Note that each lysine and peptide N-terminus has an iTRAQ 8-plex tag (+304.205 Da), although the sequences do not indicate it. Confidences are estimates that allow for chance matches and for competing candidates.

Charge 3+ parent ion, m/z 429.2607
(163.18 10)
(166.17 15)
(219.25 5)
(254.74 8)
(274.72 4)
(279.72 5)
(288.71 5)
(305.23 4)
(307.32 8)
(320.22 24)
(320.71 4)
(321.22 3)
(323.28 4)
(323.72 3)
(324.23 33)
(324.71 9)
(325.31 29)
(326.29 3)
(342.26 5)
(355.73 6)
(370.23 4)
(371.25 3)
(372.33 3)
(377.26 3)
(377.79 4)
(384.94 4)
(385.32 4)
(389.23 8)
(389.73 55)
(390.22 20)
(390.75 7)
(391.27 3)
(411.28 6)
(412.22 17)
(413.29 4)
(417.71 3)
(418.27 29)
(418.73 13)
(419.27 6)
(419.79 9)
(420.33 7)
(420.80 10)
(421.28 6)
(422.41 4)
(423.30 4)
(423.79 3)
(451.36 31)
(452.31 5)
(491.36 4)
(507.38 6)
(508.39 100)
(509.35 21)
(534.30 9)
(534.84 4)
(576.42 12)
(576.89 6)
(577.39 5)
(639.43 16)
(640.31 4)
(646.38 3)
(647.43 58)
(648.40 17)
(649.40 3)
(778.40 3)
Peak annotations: 451.36 = y1, 508.39 = y2, 639.43 = y3, 320.22 = y3^2, 355.73 = y4^2, 576.42 = b3, 647.43 = b4, 324.23 = b4^2, 778.40 = b5, 389.73 = b5^2, 418.27 = b6^2, 491.36 = y2-17, 452.31 = y1 iso1, 509.35 = y2 iso1, 640.31 = y3 iso1, 648.40 = b4 iso1
Best match: VTAAMGK, probability 98%
Modified residues: only the fixed ones
Calculated monoisotopic mass: 1284.7685 Da
Precursor error: -6.4 ppm
Bond coverage: 4 of 6
Residues whose order the peaks leave open: V1-A3

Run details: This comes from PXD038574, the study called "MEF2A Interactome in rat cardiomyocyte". Sample organism: Rattus norvegicus. Affinity purification of Flag-tagged MEF2A from primary neonatal rat cardiomyocytes was used to define the MEF2A interactome. Recorded for this sample: strain: Sprague Dawley; material: primary neonatal cardiomyocytes; treatment: anti-Flag immunoprecipitation; medium: DMEM/F12 with 10% fetal bovine serum; mixed conditions: 3 Flag-MEF2A transfected and 3 non-transfected control IPs. Proteolytic enzyme: trypsin. Instrument: Orbitrap Fusion, CID. MS2 resolution: low (0.5 m/z tolerance).